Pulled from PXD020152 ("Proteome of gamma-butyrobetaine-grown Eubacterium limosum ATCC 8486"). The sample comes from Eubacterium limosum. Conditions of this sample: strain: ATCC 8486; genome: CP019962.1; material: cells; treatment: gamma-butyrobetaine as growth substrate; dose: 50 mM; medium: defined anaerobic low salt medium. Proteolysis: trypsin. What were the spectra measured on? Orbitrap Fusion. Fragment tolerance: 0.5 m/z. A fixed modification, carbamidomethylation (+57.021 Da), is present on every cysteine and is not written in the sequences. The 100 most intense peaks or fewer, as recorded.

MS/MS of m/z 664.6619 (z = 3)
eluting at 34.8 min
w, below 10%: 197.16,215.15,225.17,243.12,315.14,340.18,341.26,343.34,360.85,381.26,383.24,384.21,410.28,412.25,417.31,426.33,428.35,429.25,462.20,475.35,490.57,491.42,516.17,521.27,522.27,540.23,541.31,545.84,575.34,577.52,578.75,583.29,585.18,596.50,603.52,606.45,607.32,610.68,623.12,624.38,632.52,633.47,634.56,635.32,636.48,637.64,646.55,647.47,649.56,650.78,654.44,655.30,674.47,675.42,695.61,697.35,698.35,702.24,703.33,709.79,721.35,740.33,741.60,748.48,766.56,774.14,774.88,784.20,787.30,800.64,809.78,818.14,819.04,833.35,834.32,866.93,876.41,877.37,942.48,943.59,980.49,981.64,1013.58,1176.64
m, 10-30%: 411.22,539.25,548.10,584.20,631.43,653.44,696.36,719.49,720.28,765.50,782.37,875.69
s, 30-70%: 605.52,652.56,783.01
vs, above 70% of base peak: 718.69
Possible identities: {"EIDAQIIDNFIHSDAYK": "99%"}
Modifications: none
Chemical formula: C89H134N22O30
Monoisotopic mass: 1990.9636 Da
Matched intensity: 50%
Bond coverage: 9 of 16
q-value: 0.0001
Order not shown by the fragments: E1-I2, N9-F10, I11-H12, S13-D14, A15-K17
Peak assignments: 381.26 y3, 583.29 y5, 833.35 y7, 548.10 y9^2, 605.52 y10^2, 718.69 y12^2, 782.37 y13^2, 818.14 y14^2, 545.84 y14^3, 875.69 y15^2, 584.20 y15^3, 340.18 b3-18, 411.22 b4-18, 765.50 b7-18, 696.36 b12-18^2, 412.25 b4-18 13C, 766.56 b7-18 13C, 834.32 y7 13C